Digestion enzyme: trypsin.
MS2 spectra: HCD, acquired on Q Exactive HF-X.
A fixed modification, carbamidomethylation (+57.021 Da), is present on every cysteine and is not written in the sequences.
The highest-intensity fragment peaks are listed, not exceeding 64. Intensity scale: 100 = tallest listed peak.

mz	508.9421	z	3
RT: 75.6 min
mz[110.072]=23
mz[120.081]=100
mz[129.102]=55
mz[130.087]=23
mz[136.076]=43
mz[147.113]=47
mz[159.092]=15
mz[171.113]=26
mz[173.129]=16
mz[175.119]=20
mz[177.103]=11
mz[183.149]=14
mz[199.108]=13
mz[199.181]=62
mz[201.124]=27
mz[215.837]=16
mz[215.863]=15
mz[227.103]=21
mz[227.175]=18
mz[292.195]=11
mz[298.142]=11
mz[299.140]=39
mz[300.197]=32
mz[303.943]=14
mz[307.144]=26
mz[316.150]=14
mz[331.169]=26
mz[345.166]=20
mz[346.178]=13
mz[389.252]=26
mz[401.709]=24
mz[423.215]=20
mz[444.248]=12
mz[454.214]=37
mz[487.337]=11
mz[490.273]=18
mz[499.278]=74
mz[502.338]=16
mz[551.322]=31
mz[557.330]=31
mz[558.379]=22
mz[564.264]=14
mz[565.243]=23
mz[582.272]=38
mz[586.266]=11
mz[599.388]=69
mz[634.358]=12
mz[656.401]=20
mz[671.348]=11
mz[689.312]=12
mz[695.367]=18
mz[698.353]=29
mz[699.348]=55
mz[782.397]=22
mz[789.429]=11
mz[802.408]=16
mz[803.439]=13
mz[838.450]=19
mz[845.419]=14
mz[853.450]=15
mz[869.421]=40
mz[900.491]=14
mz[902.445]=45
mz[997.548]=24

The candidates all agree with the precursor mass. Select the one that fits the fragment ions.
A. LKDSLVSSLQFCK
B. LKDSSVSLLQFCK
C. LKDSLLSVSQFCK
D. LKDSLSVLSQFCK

A, namely LKDSLVSSLQFCK. b and y ions with a match: 9 for A, 6 for B, 6 for C and 7 for D.

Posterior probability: 0.99
Marked peaks: 147.113 [y1], 307.144 [y2], 454.214 [y3], 582.272 [y4], 782.397 [y6], 869.421 [y7], 444.248 [b4], 557.330 [b5], 656.401 [b6], 129.102 [y1-H2O], 130.087 [y1-NH3], 564.264 [y4-H2O], 565.243 [y4-NH3], 298.142 [internal-DSL-H2O], 316.150 [internal-DSL], 120.081 [Imm-F]